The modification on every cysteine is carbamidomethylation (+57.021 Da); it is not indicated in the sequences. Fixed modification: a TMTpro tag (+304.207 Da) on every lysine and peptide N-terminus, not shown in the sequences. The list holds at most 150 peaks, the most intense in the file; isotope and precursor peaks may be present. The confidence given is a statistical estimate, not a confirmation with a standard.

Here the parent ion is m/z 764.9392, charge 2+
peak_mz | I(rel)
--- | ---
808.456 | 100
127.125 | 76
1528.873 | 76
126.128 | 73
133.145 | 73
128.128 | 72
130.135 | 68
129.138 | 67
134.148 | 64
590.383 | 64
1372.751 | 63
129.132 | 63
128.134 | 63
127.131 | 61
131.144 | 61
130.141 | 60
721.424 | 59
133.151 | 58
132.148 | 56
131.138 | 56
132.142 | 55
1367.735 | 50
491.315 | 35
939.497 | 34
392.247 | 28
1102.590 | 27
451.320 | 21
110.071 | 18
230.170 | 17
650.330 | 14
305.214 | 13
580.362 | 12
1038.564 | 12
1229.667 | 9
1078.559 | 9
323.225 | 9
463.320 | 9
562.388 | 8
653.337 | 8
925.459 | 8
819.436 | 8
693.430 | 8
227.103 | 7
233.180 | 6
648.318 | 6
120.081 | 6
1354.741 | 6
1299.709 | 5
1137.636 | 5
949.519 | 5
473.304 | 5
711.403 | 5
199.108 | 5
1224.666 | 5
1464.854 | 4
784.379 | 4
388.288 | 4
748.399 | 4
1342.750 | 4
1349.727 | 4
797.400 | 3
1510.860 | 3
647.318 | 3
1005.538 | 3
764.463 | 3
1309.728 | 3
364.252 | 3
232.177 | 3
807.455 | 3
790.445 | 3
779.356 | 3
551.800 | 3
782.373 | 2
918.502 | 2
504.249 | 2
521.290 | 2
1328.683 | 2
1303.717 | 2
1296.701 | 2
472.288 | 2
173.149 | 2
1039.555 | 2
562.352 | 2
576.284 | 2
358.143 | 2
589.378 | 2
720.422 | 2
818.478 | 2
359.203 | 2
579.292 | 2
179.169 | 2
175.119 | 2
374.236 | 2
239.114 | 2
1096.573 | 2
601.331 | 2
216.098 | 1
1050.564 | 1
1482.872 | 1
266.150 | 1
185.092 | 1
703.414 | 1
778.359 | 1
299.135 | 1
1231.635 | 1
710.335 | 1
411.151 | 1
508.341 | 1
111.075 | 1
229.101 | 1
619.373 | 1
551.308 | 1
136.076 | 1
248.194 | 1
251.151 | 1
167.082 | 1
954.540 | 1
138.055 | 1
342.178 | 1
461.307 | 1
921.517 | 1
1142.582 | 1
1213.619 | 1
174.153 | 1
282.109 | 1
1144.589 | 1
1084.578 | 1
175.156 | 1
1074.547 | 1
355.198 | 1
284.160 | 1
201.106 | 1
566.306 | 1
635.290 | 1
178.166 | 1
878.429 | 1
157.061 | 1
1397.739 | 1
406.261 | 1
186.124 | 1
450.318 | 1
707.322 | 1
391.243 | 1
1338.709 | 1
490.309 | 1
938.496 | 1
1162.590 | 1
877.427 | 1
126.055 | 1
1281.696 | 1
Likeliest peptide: SVVMPMEK
Probability: 0.99
Modifications: only the fixed ones | Molecular formula: C55[13C]14H119N11[15N]4O18S2 | Calculated mass: 1527.8650 Da | Mass error: -0.8 ppm | Matched intensity: 79% | Cleavages seen: 7 of 7 | Protein match: Rab GTPase-binding effector protein 1 (Rabep1, O35550) | Location: 186-193 | Residues whose order the peaks leave open: none
Assigned peaks: 126.13 -> tag reporter | 127.13 -> tag reporter | 127.13 -> tag reporter | 128.13 -> tag reporter | 128.13 -> tag reporter | 129.13 -> tag reporter | 129.14 -> tag reporter | 130.14 -> tag reporter | 130.14 -> tag reporter | 131.14 -> tag reporter | 131.14 -> tag reporter | 132.14 -> tag reporter | 132.15 -> tag reporter | 133.15 -> tag reporter | 133.15 -> tag reporter | 134.15 -> tag reporter | 201.11 -> internal MP-CO | 229.10 -> internal MP | 305.21 -> whole tag | 358.14 -> internal PME | 364.25 -> a1 | 392.25 -> b1 | 451.32 -> y1 | 463.32 -> a2 | 473.30 -> b2-H2O | 491.32 -> b2 | 562.35 -> y2-H2O | 562.39 -> a3 | 580.36 -> y2 | 590.38 -> b3 | 693.43 -> a4 | 703.41 -> b4-H2O | 711.40 -> y3 | 721.42 -> b4 | 790.45 -> y4-H2O | 808.46 -> y4 | 818.48 -> b5 | 921.52 -> a6 | 939.50 -> y5 | 949.52 -> b6 | 1038.56 -> y6 | 1050.56 -> a7 | 1078.56 -> b7 | 1137.64 -> y7 | 1528.87 -> precursor

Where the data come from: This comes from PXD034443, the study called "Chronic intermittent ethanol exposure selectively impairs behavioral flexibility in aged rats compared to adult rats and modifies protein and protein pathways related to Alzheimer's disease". Species of origin: Rattus norvegicus. Conditions of this sample: material: hippocampus; time: young adult (8 weeks old at start); tmt mix: ethanol gavage and water gavage rats; fraction: 9. Proteins were digested with trypsin. The instrument was Q Exactive HF.